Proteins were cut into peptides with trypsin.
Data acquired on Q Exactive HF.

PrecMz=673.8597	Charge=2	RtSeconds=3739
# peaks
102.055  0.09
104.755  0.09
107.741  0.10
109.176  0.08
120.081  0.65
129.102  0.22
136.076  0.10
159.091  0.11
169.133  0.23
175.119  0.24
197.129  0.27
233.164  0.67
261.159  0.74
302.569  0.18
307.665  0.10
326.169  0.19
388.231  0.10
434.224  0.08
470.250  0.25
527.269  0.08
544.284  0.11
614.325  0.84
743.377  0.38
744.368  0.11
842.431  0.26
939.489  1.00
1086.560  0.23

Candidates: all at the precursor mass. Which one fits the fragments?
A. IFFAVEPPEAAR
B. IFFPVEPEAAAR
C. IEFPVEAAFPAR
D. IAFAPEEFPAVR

The answer is IFFPVEPEAAAR, option B. b and y ions matched: 5 for A, 10 for B, 1 for C and 1 for D.

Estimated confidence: 0.99
What each peak is: 102.06 is Imm-E | 120.08 is Imm-F | 169.13 is internal PV-CO | 175.12 is y1 | 197.13 is internal PV | 233.16 is a2 | 261.16 is b2 | 307.67 is y6^2+ | 326.17 is internal PVE | 388.23 is y4 | 470.25 is y9^2+ | 614.33 is y6 | 743.38 is y7 | 842.43 is y8 | 939.49 is y9 | 1086.56 is y10